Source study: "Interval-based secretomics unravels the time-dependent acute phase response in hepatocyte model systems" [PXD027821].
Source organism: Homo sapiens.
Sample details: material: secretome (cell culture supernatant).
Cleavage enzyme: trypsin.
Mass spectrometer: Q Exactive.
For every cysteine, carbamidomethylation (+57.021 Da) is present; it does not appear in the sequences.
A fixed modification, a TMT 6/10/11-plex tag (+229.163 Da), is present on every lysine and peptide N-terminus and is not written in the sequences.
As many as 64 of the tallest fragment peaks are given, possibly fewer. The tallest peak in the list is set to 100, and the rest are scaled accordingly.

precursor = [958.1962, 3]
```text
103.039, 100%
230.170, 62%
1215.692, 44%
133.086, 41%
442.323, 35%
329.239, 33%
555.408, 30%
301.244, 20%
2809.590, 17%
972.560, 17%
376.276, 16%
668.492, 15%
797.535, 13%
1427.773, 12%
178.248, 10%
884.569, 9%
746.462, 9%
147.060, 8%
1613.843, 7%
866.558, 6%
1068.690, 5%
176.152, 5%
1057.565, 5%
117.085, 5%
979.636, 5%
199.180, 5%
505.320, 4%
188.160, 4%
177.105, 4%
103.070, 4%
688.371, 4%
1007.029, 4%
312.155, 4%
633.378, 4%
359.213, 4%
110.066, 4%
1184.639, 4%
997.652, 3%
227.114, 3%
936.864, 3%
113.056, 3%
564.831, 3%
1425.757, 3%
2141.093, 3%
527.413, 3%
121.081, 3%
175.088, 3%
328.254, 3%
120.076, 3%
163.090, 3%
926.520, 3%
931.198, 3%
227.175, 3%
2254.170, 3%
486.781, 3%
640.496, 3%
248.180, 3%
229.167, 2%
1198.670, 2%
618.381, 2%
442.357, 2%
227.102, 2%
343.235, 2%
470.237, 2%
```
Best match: VLLIESLATM[Oxidation]EPDSRPELQEK (prob. 99%)
Chemical formula: C120[13C]8H216N28[15N]2O41S | Calculated monoisotopic mass: 2871.5669 Da | Precursor error: -0.0 ppm | Explained intensity: 58% | Protein match: Proteasome adapter and scaffold protein ECM29 (ECPAS, Q5VYK3) | Species: Homo sapiens | Neutral mass: 2871.567 Da
Annotation:
y1	376.276
y2	505.320
y3	633.378
y4	746.462
y6	972.560
y6^2+	486.781
y7^2+	564.831
y8	1215.692
y10	1427.773
b1	329.239
b2	442.323
b3	555.408
b4	668.492
b5	797.535
b6	884.569
b7	997.652
b8	1068.690
b19^2+	1184.639
y8-NH3	1198.670
y17-CH4SO	2141.093
y18-CH4SO	2254.170
b6-H2O	866.558
b7-H2O	979.636
a1	301.244
a3	527.413
a4	640.496
precursor-CH4SO^3+	936.864
LL-CO internal	199.180
EP internal	227.102
LL internal	227.175
SRPE internal	470.237
whole tag	230.170